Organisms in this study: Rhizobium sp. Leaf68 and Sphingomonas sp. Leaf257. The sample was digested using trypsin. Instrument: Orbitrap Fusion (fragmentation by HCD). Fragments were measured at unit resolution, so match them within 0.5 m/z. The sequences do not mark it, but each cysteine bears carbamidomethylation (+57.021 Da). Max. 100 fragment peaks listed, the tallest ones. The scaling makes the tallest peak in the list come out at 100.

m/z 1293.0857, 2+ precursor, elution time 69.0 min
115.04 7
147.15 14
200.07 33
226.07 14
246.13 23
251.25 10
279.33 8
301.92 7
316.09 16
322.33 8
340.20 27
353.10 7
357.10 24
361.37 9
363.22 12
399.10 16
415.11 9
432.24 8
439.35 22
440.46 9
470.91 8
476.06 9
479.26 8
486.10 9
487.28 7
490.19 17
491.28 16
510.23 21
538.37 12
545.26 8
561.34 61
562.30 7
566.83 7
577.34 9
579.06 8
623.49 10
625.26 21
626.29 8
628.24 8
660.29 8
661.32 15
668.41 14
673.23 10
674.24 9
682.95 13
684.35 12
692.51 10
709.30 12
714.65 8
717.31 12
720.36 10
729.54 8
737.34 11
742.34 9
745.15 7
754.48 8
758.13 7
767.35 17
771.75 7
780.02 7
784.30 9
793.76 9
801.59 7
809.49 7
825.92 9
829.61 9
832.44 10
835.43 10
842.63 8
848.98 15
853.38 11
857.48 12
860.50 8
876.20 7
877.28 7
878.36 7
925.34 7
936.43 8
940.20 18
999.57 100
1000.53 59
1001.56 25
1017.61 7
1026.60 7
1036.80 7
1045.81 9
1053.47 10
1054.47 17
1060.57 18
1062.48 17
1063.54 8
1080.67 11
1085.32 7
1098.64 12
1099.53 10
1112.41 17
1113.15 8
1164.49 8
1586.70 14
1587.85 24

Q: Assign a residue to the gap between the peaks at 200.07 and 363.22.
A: Delta = 163.15; match: tyrosine (Y) (residue mass 163.06).

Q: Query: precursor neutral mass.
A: By the relation M = (m/z − 1.00728) × 2, M is 2584.157 Da.

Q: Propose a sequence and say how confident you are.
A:
* AQYSMQFSHYDEVPQNVADEVK - 0.99

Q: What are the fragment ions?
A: 147.15 = y1, 200.07 = b2, 246.13 = y2, 363.22 = b3, 432.24 = b4-H2O, 490.19 = y4, 561.34 = y5, 562.30 = y5 M+1, 660.29 = y6, 709.30 = b6, 925.34 = b8-H2O, 999.57 = y9, 1000.53 = y9 M+1, 1062.48 = b9-H2O, 1080.67 = y10-H2O or b9, 1098.64 = y10, 1099.53 = y10 M+1, 1586.70 = b13

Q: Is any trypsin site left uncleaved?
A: The peptide contains none.

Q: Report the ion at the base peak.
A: m/z 999.57 corresponds to y9, i.e. the last 9 residues (PQNVADEVK), charge 1+.